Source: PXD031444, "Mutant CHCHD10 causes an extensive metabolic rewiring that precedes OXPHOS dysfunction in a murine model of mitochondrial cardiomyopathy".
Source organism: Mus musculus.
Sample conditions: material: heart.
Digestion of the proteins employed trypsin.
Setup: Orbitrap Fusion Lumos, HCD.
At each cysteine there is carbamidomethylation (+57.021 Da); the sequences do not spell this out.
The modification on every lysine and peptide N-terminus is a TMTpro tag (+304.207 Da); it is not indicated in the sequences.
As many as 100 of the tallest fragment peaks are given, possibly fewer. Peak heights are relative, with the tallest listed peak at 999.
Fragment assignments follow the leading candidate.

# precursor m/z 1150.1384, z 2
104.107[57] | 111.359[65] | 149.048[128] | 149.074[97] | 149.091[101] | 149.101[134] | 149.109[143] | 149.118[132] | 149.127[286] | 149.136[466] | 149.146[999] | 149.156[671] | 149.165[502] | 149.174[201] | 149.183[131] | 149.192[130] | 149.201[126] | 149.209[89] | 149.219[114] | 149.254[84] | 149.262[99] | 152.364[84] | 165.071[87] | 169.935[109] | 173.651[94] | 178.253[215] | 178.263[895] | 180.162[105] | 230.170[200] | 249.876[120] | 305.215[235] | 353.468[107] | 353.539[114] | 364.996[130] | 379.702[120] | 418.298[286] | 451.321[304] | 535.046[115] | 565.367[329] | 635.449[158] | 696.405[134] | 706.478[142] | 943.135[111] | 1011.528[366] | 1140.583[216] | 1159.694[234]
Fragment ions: 451.321 [y(1) +K], 635.449 [y(3) +AL], 706.478 [y(4) +A], 1159.694 [y(8)], 418.298 [b(1) +L], 565.367 [b(2) +F], 696.405 [b(3) +M], 1011.528 [b(5) +WE], 1140.583 [b(6) +E], 305.215 [tag ion]
Peptide call: LFMWEEPEVQAALK
Probability correct: 99%
Chemical formula: C95[13C]14H169N19[15N]4O28S | Calculated monoisotopic mass: 2298.2579 Da | Precursor error: +1.9 ppm | Intensity explained: 25% | Taxon: Mus musculus | Neutral mass: 2298.262 Da | Residues the ladder does not order: W4-E5, P7-Q10, A12-L13